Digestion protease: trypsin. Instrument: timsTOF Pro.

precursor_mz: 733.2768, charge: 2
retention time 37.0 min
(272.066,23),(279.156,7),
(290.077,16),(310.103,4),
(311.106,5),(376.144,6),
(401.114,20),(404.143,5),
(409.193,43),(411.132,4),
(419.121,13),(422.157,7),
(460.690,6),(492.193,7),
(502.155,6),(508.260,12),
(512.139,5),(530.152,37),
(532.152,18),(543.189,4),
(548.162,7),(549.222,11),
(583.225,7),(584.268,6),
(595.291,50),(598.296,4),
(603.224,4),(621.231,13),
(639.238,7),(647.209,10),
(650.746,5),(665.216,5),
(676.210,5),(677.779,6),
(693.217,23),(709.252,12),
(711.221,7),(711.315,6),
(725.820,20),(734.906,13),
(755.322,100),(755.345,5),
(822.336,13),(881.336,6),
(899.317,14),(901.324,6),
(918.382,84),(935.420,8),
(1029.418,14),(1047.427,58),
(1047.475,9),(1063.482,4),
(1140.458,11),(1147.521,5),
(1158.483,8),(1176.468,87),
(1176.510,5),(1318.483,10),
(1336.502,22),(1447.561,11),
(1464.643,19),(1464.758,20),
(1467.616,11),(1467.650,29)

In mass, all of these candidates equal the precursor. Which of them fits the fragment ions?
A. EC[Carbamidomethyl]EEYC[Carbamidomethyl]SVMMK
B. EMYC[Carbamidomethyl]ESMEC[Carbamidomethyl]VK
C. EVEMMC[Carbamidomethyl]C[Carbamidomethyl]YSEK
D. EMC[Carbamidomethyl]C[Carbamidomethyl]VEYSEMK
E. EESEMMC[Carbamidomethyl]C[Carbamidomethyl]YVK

A
b and y ions with a match: 12 for A, 2 for B, 1 for C, 2 for D and 1 for E.

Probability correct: 0.99
What each peak is: y6 = 755.32, y9 = 1176.47, y7 = 918.38, y8 = 1047.43, y5 = 595.29, y3 = 409.19, b4-H2O = 530.15, b5-H2O = 693.22, b2-H2O = 272.07, y10 = 1336.50, b3-H2O = 401.11, b2 = 290.08, y8-H2O = 1029.42, b3 = 419.12, y4 = 508.26, y10-H2O = 1318.48, b5 = 711.22, internal EEY = 422.16, b4 = 548.16, internal EEY-H2O = 404.14, internal YC[Carbamidomethyl]S = 411.13